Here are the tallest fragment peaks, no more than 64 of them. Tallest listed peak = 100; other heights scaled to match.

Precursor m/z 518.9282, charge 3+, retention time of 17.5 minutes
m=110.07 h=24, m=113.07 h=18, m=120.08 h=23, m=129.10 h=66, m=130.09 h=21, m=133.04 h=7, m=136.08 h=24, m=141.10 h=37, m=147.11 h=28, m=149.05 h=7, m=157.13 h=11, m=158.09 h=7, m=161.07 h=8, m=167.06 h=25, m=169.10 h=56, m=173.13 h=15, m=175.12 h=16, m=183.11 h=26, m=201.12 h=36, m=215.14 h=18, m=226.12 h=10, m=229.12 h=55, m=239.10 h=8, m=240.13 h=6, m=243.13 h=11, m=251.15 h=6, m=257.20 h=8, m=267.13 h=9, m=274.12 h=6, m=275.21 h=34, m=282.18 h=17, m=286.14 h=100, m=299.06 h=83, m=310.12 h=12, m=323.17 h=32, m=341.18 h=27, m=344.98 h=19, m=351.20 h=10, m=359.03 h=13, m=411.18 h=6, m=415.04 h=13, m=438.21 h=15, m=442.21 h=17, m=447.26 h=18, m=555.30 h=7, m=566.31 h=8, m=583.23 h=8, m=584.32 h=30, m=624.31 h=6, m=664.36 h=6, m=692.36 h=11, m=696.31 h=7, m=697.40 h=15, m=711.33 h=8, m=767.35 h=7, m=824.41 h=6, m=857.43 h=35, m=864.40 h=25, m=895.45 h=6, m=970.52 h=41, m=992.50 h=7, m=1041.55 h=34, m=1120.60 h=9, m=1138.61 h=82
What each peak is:
147.11  y(1) +K
275.21  y(2) +K
447.26  y(4) +GD
584.32  y(5) +H
697.40  y(6) +I
857.43  y(7) +C(cam)
970.52  y(8) +L
1041.55  y(9) +A
1138.61  y(10) +P
229.12  b(2) +LD
286.14  b(3) +G
129.10  y(1)-H2O
130.09  y(1)-NH3
257.20  y(2)-H2O
566.31  y(5)-H2O
1120.60  y(10)-H2O
201.12  a(2)
141.10  internal PA-CO
169.10  internal PA
251.15  internal IH
274.12  internal LC(cam)
282.18  internal PAL
310.12  internal HGD
411.18  internal C(cam)IH
438.21  internal HGDK
442.21  internal PALC(cam)
555.30  internal PALC(cam)I
692.36  internal PALC(cam)IH
110.07  H immonium
133.04  C(cam) immonium
Best candidate: LDGMPALC(cam)IHGDKK
How sure: confident
Competing matches: none
PTMs: carbamidomethylation on C8
Chemical formula: C66H111N19O20S2
Calculated mass: 1553.7694 Da
Mass error: -4.3 ppm
Matched intensity: 62%
Backbone bonds with an ion: 11 of 13
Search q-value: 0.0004
Taxon: Plasmodium falciparum

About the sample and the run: Species: Plasmodium falciparum 3D7. The digesting enzyme was trypsin. Instrument for these spectra: Q Exactive.